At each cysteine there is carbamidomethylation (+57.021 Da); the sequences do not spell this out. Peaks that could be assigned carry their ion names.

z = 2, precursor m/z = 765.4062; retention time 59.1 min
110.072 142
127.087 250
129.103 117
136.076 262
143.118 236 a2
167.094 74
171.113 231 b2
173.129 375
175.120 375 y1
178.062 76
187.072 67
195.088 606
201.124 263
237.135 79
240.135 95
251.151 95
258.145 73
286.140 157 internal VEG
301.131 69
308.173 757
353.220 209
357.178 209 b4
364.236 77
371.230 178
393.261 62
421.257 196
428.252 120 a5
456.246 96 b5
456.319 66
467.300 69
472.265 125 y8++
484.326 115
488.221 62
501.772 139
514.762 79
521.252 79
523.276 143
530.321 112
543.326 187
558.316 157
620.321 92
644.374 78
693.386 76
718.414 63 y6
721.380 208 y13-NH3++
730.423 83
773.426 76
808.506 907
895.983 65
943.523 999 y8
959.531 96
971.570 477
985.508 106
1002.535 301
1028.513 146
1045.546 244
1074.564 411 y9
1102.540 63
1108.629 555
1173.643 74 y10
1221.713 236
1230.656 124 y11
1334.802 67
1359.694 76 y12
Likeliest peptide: AVEGVMPQTETVLR [firm]
Chemical formula: C65H112N18O22S
Calculated monoisotopic mass: 1528.7919 Da
Precursor mass error: +3.9 ppm
Intensity explained: 28%
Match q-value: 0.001
Source protein: Elongation factor 2 (fusA, Q6LXI2)
Species: Methanococcus maripaludis
Neutral mass: 1528.798 Da

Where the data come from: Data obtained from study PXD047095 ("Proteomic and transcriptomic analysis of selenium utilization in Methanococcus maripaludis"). In terms of species, the sample is from Methanococcus maripaludis. Conditions of this sample: strain: JJ (DSM 2067); genome: CP026606; material: cells; medium: McSe medium. The digesting enzyme was trypsin. Fragmentation by HCD; spectra measured on Q Exactive.